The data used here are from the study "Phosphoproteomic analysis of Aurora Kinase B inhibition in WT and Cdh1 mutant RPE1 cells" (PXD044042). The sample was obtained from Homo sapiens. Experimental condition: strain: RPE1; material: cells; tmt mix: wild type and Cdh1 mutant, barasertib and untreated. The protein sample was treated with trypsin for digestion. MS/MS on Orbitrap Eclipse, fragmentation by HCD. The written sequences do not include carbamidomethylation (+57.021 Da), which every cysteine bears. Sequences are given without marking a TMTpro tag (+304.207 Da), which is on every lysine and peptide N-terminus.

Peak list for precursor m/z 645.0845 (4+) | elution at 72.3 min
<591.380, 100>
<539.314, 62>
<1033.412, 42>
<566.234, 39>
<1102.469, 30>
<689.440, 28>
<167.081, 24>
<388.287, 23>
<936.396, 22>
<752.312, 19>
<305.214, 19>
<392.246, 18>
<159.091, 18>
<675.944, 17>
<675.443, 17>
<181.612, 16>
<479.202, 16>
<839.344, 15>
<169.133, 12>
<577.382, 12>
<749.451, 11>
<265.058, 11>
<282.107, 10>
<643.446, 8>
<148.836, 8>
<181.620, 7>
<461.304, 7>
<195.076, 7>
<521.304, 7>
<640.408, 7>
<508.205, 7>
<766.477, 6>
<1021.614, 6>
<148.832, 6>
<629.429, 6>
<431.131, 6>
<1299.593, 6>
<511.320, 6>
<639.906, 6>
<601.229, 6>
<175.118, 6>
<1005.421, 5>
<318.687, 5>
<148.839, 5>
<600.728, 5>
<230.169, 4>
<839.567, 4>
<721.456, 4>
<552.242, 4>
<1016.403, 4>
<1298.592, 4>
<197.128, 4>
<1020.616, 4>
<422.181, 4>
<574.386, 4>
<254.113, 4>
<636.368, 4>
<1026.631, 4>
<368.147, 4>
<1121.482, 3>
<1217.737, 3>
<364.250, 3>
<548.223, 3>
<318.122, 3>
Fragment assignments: y1 at 175.118, y3 at 422.181, y4 at 479.202, y5 at 566.234, y6 at 752.312, y7 at 839.344, y8 at 936.396, y10²⁺ at 600.728, b1 at 392.246, b2 at 539.314, b3 at 636.368, b4 at 749.451, b5²⁺ at 591.380, b6²⁺ at 639.906, b7²⁺ at 689.440, y2-NH3 at 318.122, y5-H2O at 548.223, y6-NH3²⁺ at 368.147, y9-H3PO4 at 1005.421, y10-H3PO4 at 1102.469, y12-H3PO4 at 1298.592, b2-H2O at 521.304, a1 at 364.250, a2 at 511.320, a4 at 721.456, PV-CO internal at 169.133, PV internal at 197.128, PS[Phospho] internal at 265.058, KPV internal at 629.429, PIK internal at 643.446, PIKPV internal at 839.567, immonium W at 159.091, tag ion at 305.214, y10²⁺ M+1 at 601.229, b6²⁺ M+1 at 640.408, y12-H3PO4 M+1 at 1299.593
Assignment: SFPIKPVPS[Phospho]PSWSGSCR (confidence 0.99)
Modifications: phosphorylation on S9 | Chemical formula: C101[13C]14H180N25[15N]4O33PS | Calculated mass: 2576.3108 Da | Cleavages seen: 14 of 16 | From protein: Sentrin-specific protease 1 (SENP1, Q9P0U3) | Taxon: Homo sapiens | Measured neutral mass: 2576.309 Da | Residues the ladder does not order: P8-S9, S15-C16